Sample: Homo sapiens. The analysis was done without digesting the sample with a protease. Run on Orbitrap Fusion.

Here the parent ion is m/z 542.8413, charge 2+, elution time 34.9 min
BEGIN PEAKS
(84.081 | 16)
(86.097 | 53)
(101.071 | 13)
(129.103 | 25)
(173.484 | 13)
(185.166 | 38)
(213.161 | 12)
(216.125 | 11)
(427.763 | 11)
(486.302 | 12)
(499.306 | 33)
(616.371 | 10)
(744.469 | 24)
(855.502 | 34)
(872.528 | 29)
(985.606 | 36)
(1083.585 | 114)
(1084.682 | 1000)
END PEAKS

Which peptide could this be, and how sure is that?
VLQKKIENL
Confidence: probable
Runners-up: VLQKLGKAVE, unlikely
The evidence is split between these peptides.

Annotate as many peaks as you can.
84.081 is imm K-NH3; 86.097 is imm L/I; 101.071 is imm Q; 185.166 is a2; 213.161 is b2; 427.763 is y7-H2O 2+; 616.371 is y5; 744.469 is y6; 855.502 is y7-NH3; 872.528 is y7; 985.606 is y8; 1084.682 is precursor

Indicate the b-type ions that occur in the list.
b2.

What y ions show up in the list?
y5, y6, y7 and y8.